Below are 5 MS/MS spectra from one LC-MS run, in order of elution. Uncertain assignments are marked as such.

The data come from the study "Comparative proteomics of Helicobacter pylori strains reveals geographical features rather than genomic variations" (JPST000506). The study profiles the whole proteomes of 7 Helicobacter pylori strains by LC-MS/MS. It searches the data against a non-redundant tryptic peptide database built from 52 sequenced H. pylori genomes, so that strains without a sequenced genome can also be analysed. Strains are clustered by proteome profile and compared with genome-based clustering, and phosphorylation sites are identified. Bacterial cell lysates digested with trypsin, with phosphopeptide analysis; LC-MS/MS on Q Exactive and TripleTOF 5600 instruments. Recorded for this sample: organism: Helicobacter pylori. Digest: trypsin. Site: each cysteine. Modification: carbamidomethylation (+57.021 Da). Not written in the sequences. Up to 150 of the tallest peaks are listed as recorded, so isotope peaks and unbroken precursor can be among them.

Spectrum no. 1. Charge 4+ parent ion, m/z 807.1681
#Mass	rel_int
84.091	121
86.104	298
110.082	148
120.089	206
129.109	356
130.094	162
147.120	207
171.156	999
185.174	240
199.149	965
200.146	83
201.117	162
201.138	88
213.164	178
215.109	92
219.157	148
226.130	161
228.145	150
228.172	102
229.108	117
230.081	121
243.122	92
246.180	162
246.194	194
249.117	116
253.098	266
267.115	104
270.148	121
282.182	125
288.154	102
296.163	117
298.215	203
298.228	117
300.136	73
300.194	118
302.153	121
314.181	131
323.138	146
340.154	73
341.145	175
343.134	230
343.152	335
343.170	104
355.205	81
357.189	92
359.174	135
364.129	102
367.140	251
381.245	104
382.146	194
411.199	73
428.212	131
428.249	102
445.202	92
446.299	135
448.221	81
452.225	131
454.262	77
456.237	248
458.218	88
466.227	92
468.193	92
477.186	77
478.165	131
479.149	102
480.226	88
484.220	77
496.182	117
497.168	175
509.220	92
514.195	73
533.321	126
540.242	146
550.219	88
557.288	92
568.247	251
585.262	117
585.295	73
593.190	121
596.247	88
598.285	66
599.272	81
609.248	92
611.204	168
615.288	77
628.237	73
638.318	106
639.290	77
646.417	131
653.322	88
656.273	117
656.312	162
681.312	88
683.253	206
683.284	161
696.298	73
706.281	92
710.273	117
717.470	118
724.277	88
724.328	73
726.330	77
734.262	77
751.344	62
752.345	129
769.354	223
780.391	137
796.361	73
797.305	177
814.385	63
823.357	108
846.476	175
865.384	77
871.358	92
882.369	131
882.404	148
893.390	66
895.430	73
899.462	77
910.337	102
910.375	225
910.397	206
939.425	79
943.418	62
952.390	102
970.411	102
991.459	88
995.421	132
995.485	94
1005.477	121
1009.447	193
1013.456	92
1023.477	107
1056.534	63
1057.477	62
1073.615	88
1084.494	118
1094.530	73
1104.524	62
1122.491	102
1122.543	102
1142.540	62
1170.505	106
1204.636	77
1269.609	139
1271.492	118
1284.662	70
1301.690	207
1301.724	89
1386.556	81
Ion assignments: 246.18 = y(2) | 298.22 = b(3) | 446.30 = y(4) | 533.32 = y(5) | 646.42 = y(6) | 846.48 = y(8) | 1073.62 = y(10) | 1204.64 = y(11) | 1284.66 = y(12)-NH3 | 1301.69 = y(12)
First choice: VVVISVDEHDNIFVDDKPMNLEALSTVVK, 90%
Mass error: -6.4 ppm
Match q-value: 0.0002
Organism: Helicobacter pylori

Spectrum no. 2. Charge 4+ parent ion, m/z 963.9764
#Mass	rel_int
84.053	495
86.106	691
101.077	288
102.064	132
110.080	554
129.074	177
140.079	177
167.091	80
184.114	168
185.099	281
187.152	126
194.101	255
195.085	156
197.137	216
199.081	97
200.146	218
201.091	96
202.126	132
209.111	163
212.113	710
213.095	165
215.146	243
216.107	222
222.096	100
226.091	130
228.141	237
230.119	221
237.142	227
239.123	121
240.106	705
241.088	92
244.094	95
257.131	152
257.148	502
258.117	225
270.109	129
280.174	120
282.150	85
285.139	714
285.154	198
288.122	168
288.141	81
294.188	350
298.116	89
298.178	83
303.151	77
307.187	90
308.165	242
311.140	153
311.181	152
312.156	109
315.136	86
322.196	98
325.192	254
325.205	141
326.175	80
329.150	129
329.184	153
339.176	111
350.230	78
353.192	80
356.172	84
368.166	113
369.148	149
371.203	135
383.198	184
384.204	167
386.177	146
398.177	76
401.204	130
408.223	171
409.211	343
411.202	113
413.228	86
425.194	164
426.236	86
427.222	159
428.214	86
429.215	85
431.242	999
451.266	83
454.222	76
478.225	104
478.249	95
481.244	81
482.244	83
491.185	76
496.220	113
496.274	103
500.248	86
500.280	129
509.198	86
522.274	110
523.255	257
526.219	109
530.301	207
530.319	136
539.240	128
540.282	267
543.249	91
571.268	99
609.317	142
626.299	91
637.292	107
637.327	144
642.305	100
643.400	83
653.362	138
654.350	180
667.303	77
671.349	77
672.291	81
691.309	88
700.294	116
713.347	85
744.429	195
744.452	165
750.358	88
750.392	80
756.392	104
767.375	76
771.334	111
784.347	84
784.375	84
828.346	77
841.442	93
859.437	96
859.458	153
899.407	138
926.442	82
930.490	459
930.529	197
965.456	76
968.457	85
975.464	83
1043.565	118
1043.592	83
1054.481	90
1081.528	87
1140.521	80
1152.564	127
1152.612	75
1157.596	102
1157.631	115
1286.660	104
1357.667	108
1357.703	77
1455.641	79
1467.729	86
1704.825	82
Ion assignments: 257.15 = y(4)-NH3²⁺ | 322.20 = y(5)²⁺ | 413.23 = y(3)-H2O | 427.22 = b(4)-H2O | 431.24 = y(3) | 530.30 = y(4) | 654.35 = b(6)-H2O | 744.43 = y(6) | 841.44 = y(7)-H2O | 859.46 = y(7) | 930.49 = y(8) | 1043.57 = y(9) | 1157.63 = y(10) | 1286.66 = y(11) | 1357.70 = y(12) | 1467.73 = y(13)-H2O | 1704.83 = y(30)²⁺
First choice: ETITNLNNSIAHFGTQEQQIQQAENIADTLVHFK, 60%

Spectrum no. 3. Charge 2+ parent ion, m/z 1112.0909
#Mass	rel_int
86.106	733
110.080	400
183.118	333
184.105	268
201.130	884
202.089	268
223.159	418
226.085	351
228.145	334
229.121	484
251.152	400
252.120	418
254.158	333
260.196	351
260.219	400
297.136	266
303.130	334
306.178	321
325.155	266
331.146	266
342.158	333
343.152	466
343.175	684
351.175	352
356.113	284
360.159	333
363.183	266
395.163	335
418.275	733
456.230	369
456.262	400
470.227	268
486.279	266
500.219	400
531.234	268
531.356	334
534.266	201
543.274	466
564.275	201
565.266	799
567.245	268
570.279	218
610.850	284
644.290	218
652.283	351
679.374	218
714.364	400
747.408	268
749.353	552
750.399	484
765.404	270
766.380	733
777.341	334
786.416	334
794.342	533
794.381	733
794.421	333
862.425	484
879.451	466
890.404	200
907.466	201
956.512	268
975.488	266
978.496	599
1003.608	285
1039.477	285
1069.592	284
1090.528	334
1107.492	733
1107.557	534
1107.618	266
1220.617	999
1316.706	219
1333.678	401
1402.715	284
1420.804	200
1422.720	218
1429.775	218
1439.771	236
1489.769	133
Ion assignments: 229.12 = b(2) | 260.20 = y(2) | 325.16 = b(3)-H2O | 418.28 = y(4) | 531.36 = y(5) | 543.27 = b(5) | 766.38 = a(7) | 777.34 = b(7)-NH3 | 794.38 = b(7) | 907.47 = b(8) | 978.50 = b(9) | 1090.53 = b(10)-NH3 | 1107.56 = b(10) | 1220.62 = b(11) | 1316.71 = b(12)-NH3 | 1402.72 = b(13)-H2O | 1489.77 = b(14)-H2O
First choice: DLNLSNHIAEILSSNAISALK, 90%
Mass error: -10.5 ppm
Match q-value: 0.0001

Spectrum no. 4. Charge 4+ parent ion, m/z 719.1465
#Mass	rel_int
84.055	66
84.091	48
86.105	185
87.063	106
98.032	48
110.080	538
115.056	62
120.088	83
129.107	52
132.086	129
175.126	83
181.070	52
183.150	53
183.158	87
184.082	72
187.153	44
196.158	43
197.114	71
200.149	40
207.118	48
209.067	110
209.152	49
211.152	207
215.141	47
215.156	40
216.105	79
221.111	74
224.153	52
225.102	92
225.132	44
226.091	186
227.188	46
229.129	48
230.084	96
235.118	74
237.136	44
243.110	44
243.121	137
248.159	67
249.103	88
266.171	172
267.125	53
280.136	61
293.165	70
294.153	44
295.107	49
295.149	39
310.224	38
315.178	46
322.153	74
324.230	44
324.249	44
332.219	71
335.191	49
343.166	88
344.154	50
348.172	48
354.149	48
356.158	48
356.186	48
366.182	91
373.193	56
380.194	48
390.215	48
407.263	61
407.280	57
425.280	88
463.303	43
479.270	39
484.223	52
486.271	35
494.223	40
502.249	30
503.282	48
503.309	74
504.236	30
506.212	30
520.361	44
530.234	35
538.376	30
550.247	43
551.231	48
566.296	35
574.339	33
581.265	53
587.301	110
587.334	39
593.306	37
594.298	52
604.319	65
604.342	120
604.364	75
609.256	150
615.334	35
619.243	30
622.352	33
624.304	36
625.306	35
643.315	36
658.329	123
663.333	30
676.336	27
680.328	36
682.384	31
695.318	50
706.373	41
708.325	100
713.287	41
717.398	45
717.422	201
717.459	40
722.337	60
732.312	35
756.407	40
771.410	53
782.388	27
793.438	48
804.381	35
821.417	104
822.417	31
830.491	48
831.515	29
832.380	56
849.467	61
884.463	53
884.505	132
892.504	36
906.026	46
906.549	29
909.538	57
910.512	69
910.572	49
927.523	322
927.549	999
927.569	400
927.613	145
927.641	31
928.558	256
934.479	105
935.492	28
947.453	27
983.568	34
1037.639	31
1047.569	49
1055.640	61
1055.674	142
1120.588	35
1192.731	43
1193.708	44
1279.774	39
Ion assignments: 225.10 = b(2)-H2O | 243.11 = b(2) | 356.19 = b(3) | 373.19 = y(3)-NH3 | 390.22 = y(3) | 486.27 = y(4)-NH3 | 604.34 = y(5) | 604.36 = y(16)³⁺ | 680.33 = b(6)-H2O | 717.42 = y(6) | 906.03 = y(16)²⁺ | 909.54 = y(8)-H2O | 927.57 = y(8) | 1037.64 = y(9)-H2O | 1055.67 = y(9) | 1192.73 = y(10) | 1279.77 = y(11)
First choice: NQIDNLEHVLLASFSHKPIITLSQR, 90%
Mass error: +0.3 ppm
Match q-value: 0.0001
Organism: Helicobacter pylori

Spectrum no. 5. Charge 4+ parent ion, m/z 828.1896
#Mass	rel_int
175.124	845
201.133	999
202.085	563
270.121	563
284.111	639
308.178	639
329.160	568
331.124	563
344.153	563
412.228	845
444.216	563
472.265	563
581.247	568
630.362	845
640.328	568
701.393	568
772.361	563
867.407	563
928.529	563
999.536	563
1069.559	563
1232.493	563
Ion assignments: 202.09 = b(2) | 331.12 = b(3) | 444.22 = b(4) | 630.36 = y(6) | 701.39 = y(7) | 928.53 = y(9)
First choice: SNEITQVISLIDDIAEQTNLLALNAAIEAAR, 60%